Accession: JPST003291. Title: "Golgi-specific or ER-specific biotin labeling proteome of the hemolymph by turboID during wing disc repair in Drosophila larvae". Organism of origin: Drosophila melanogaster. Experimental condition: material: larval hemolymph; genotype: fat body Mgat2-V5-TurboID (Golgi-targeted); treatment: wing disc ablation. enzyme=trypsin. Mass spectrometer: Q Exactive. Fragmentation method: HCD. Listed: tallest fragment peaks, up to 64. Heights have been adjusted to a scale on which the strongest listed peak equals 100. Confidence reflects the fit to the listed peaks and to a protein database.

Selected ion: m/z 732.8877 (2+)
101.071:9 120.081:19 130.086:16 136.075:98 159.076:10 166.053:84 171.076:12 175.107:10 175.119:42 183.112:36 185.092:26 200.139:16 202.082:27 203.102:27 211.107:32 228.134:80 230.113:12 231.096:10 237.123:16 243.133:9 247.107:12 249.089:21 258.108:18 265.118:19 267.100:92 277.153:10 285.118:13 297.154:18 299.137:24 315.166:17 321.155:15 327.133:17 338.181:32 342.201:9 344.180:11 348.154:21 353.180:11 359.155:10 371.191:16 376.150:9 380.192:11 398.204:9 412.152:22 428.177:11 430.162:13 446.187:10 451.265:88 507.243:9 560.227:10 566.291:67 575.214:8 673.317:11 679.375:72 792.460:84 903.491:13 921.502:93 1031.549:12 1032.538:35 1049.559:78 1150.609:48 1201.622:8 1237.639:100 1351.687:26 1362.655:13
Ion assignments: 1237.639 [y10]; 136.075 [Y immonium]; 921.502 [y7]; 451.265 [y3]; 792.460 [y6]; 228.134 [b2]; 1049.559 [y8]; 679.375 [y5]; 566.291 [y4]; 1150.609 [y9]; 175.119 [y1]; 1032.538 [y8-NH3]; 338.181 [y2]; 211.107 [b2-NH3]; 202.082 [internal-NS]; 1351.687 [y11]; 297.154 [b3-H2O]; 258.108 [internal-QE]; 315.166 [b3]; 200.139 [a2]; 371.191 [internal-QEL]; 321.155 [y2-NH3]; 903.491 [y7-H2O]; 1031.549 [y8-H2O]; 230.113 [internal-TQ]; 353.180 [internal-QEL-H2O]; 673.317 [b6]; 277.153 [internal-IY]; 359.155 [internal-TQE]; 446.187 [internal-STQE]; 101.071 [Q immonium]; 342.201 [internal-LLD]; 243.133 [internal-EL]; 398.204 [b4-H2O]
Putative peptide: INSTQELLDIYR (99%)
PTMs: none
Formula: C64H105N17O22
Monoisotopic mass: 1463.7620 Da
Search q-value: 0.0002
From protein: Protein Turandot A (TotA, Q8IN44)
Protein positions: 48-59
Organism: Drosophila melanogaster
Precursor neutral mass: 1463.761 Da